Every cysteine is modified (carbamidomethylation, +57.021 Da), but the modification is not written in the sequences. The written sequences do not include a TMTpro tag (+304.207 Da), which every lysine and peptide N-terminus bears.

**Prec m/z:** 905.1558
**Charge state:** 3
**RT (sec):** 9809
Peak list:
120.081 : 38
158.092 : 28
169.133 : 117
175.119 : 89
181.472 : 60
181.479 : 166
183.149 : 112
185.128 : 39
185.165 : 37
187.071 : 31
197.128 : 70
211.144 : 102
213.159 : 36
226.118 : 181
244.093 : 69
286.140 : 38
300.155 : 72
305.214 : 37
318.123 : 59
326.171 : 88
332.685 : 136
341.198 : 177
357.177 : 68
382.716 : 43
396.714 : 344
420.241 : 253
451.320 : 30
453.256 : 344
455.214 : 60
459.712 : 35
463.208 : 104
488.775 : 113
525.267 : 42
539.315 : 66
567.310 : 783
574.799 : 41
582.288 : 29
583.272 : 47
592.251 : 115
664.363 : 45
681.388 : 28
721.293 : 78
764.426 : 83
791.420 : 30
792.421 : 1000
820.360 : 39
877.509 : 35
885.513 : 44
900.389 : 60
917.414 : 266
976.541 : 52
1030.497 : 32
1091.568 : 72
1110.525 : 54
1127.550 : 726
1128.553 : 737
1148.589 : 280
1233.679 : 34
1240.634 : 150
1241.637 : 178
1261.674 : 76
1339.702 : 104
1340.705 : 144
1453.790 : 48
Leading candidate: DFPQLADGLLVIPLPVEEQCR
Match confidence: near certain
Chemical formula: C116[13C]7H198N28[15N]2O36S | Monoisotopic mass: 2712.4481 Da | Share of listed intensity explained: 81% | Backbone bonds with an ion: 18 of 20 | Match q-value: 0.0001 | Observed mass: 2712.446 Da
Annotation: b4 792.421, b2 567.310, y9 isotope 1128.553, y9 1127.550, b8 1148.589, y7 917.414, b1 420.241, internal PQ 226.118, y10 isotope 1241.637, y10 1240.634, y11 isotope 1340.705, internal PV-CO 169.133, y4 592.251, internal IP-CO 183.149, y3 463.208, y11 1339.702, internal IP 211.144, y1 175.119, internal PVE 326.171, a4 764.426, y5 721.293, b9 1261.674, b7 1091.568, internal LAD 300.155, internal PV 197.128, internal ADG 244.093, internal LADG 357.177, a2 539.315, y7-NH3 900.389, internal PVEE 455.214, y2-NH3 318.123, y9-NH3 1110.525, b6 976.541, internal PVEEQ 583.272, b3 664.363, internal PQLAD 525.267, y6 820.360, internal LA 185.128, imm. F 120.081, internal DGL 286.140, internal LV-CO 185.165, intact tag 305.214, internal LV 213.159, a9 1233.679, y8 1030.497, internal AD 187.071, internal PQLADG 582.288, y1-NH3 158.092

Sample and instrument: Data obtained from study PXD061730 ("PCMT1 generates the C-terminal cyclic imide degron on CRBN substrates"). Species listed for the study: Homo sapiens and Mus musculus. Experimental condition: run type: fraction series; material: hippocampus; tmt channels: wild type and Crbn knockout mice (4 each); fraction: 14. Protease used: trypsin. Precursors were fragmented using HCD; instrument: Orbitrap Eclipse.